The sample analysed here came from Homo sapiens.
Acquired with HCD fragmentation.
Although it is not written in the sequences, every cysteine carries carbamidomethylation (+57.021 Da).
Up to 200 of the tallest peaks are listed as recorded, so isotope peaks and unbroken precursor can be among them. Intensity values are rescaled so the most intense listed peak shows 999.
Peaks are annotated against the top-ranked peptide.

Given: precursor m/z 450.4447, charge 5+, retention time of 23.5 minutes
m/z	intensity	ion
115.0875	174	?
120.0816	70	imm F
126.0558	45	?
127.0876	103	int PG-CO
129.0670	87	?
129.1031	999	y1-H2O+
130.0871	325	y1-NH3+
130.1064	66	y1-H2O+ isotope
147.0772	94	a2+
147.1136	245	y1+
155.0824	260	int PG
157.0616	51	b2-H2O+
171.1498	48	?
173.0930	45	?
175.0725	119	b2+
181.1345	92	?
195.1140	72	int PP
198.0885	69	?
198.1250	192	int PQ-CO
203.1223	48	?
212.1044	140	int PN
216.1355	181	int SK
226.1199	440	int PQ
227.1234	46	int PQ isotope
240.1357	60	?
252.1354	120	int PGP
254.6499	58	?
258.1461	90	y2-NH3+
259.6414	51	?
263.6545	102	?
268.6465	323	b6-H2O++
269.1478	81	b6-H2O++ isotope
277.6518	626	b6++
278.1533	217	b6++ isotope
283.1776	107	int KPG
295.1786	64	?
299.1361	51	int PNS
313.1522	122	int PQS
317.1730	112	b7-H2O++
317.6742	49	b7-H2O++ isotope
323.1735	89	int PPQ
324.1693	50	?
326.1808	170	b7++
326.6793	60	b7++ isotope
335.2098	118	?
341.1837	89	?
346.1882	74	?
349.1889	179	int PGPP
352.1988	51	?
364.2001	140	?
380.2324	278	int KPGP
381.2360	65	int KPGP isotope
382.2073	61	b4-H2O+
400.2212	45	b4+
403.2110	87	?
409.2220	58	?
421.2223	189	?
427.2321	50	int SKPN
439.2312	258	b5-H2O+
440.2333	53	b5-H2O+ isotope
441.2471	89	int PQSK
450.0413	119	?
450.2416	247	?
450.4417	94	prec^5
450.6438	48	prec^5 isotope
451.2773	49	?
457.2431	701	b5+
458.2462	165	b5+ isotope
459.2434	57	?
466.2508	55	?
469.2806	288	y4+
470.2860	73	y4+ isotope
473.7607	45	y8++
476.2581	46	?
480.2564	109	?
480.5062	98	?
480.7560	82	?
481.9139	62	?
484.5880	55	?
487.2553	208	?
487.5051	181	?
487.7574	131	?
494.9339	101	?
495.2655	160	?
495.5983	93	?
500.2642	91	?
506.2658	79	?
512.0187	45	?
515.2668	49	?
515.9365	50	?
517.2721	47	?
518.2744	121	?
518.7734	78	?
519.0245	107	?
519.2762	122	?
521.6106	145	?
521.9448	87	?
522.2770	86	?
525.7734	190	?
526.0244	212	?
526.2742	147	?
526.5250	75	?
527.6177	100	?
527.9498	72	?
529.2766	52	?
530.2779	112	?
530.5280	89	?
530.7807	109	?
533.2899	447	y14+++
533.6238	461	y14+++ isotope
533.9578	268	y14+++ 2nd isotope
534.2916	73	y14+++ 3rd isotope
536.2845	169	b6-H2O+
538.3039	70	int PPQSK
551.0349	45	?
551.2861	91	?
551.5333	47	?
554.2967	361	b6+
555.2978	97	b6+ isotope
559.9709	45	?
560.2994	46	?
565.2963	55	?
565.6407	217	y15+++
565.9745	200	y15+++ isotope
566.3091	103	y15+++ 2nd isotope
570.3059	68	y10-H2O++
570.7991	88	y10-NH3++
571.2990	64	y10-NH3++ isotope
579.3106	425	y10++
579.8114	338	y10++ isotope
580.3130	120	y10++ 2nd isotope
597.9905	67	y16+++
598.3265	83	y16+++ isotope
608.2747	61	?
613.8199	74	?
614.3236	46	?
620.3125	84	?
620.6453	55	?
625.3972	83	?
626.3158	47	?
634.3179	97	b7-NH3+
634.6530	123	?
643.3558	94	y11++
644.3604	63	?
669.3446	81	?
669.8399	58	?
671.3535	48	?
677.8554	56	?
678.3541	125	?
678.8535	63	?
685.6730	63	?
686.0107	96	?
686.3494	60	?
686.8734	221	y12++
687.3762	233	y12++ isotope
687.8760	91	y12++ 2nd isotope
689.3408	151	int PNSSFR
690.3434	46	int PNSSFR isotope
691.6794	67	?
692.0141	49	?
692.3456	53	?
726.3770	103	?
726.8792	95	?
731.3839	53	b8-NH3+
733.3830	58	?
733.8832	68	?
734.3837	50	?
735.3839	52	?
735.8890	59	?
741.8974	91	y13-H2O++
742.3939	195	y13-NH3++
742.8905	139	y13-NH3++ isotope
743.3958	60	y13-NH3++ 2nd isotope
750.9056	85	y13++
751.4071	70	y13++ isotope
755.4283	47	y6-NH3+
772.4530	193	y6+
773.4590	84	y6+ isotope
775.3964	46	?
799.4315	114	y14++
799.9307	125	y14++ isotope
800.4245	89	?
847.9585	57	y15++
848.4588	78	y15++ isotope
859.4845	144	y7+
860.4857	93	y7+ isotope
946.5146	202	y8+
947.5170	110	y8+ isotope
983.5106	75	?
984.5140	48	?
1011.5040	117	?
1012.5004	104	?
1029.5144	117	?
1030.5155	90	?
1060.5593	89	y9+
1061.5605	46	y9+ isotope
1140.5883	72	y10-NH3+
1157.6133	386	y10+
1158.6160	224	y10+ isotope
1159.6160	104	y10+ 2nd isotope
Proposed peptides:
* SSKPGPPPQSKPNSSFRPPQK	99%
Modified residues: none
Molecular formula: C99H158N30O30
Mass error: +4.9 ppm
Intensity explained: 64%
Backbone bonds with an ion: 15 of 20
Protein match: Serine/threonine-protein kinase PAK 6 (PAK6, Q9NQU5)
Location: 276-296
Species: Homo sapiens
Residues whose order the peaks leave open: K3-P4, F16-R17, P18-Q20